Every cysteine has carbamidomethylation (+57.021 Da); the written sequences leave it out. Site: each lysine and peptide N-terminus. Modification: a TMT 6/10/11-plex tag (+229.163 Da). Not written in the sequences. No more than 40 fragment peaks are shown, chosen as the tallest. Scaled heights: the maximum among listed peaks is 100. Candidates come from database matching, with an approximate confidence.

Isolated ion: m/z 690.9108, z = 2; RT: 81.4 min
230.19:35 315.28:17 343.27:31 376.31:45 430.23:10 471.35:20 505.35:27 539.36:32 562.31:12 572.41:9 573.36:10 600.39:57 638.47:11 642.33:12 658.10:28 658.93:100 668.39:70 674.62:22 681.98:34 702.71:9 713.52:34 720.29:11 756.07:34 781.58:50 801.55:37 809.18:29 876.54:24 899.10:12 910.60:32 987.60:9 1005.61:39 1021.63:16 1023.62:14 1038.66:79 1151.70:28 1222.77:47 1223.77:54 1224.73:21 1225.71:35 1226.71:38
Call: IQEIYEK
Probability: 99%
Modified residues: only the fixed ones; Explained intensity: 48%; From protein: Centromere-associated protein E (CENPE, Q02224); Position in protein: 1525-1531; Observed mass: 1379.807 Da; Order taken from the database: none
Annotated peaks: 376.31 y1; 505.35 y2; 668.39 y3; 781.58 y4; 910.60 y5; 1038.66 y6; 343.27 b1; 471.35 b2; 600.39 b3; 713.52 b4; 876.54 b5; 1005.61 b6; 1021.63 y6-NH3; 987.60 b6-H2O; 315.28 a1; 572.41 a3; 681.98 p-H2O^2+

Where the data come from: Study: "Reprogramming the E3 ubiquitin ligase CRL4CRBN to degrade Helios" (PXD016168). Source organism: Homo sapiens. The peptides come from proteins digested with trypsin. MS2 spectra: CID, acquired on Orbitrap Fusion Lumos. Fragment masses are of low resolution, good to about 0.5 m/z.